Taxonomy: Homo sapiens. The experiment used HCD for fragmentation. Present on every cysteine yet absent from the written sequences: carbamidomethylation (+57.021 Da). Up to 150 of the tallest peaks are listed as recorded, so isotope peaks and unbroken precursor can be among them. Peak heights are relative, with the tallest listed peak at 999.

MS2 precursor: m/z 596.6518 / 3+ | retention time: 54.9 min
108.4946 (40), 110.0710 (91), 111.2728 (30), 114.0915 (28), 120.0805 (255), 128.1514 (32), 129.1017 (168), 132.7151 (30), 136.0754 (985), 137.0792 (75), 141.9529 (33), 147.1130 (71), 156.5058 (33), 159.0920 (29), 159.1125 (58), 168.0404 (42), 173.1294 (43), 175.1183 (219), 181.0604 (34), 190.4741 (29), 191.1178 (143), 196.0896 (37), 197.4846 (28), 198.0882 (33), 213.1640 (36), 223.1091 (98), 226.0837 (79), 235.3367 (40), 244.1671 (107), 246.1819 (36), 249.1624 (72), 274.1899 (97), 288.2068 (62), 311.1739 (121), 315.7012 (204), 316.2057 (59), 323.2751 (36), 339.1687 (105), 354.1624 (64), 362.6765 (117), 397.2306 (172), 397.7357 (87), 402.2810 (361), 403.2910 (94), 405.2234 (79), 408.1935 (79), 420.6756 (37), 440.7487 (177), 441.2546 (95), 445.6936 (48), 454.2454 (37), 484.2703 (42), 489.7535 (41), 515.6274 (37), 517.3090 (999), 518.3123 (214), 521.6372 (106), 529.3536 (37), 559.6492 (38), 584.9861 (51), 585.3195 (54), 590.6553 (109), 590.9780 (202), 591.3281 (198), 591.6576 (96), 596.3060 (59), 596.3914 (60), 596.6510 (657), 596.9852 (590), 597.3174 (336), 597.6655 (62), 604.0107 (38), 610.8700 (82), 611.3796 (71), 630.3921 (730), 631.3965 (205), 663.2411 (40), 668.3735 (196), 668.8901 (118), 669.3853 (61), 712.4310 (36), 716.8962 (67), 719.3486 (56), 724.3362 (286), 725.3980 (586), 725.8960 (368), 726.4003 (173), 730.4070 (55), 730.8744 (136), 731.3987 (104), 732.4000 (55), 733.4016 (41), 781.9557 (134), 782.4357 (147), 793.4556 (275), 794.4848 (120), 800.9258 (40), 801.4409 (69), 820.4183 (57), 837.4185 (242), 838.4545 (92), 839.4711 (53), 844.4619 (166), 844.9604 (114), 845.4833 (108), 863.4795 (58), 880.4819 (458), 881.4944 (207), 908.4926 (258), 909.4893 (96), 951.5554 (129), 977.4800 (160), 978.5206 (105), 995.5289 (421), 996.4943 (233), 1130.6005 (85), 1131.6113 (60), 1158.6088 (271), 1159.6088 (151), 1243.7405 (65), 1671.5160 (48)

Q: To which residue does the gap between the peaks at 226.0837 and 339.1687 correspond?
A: Peak-to-peak difference 113.0850; matches leucine or isoleucine (L/I), residue mass 113.0841.

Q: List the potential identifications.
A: [Gln->pyro-Glu]-QNLNDRLASYLDKVR
Assignment confidence: 0.99

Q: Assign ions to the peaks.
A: immonium Y 136.0754, immonium Y iso1 137.0792, y1 175.1183, a2 198.0882, b2 226.0837, y2 274.1899, a3 311.1739, y5++ 315.7012, y5++ iso1 316.2057, b3 339.1687, b6-NH3++ 354.1624, b6++ 362.6765, y6++ 397.2306, y6++ iso1 397.7357, y3 402.2810, y7++ 440.7487, y7++ iso1 441.2546, y4 517.3090, y4 iso1 518.3123, prec-H2O+++ 590.6553, prec-NH3+++ 590.9780, prec+++ 596.6510, prec+++ iso1 596.9852, prec+++ iso2 597.3174, y10++ 610.8700, y5 630.3921, y5 iso1 631.3965, y11++ 668.3735, b6 724.3362, y12++ 725.3980, y12++ iso1 725.8960, y12++ iso2 726.4003, y6 793.4556, b7 837.4185, y7-NH3 863.4795, y7 880.4819, b9-H2O 977.4800

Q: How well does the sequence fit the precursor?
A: The calculated value is m/z 596.6515, and the resulting error is +0.5 ppm.

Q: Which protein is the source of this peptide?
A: Keratin, type I cytoskeletal 14 (KRT14, P02533), residues 120 to 134 (other genes whose proteins hold it: 6).